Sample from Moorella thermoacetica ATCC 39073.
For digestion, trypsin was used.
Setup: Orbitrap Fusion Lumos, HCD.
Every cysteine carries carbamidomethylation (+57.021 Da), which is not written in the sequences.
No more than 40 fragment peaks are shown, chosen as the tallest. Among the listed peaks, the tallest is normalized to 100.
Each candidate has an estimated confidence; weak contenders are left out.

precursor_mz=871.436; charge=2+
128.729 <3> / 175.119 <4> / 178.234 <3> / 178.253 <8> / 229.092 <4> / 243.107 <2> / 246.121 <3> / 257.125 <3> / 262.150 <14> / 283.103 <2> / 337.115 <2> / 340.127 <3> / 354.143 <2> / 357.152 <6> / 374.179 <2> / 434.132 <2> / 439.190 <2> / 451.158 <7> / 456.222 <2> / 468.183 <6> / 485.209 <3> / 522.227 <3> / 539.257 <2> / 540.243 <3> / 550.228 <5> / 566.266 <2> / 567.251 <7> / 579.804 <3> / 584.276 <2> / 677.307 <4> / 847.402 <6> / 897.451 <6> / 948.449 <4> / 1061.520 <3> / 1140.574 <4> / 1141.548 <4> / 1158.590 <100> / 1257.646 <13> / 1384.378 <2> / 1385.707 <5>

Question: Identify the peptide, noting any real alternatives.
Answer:
1. GGNQQVPLTGLHYDSR	0.99

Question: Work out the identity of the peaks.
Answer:
mz,ion
175.119,y1
229.092,b3
243.107,int NQ
257.125,int QQ
262.150,y2
340.127,b4-NH3
357.152,b4
468.183,b5-NH3
485.209,b5
522.227,y4-H2O
540.243,y4
566.266,b6-H2O
567.251,b6-NH3
579.804,y10++
584.276,b6
677.307,y5
847.402,y7
948.449,y8
1061.520,y9
1140.574,y10-H2O
1141.548,y10-NH3
1158.590,y10
1257.646,y11
1385.707,y12

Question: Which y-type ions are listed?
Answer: y1, y2, y4, y5, y7, y8, y9, y10, y11 and y12.

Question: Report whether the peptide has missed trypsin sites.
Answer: No site was missed.

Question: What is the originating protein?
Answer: UDP-N-acetylmuramoyl-L-alanyl-D-glutamate--2,6-diaminopimelate ligase (murE, Q2RK84), residues 16 to 31; number of other genes with the same peptide: 1.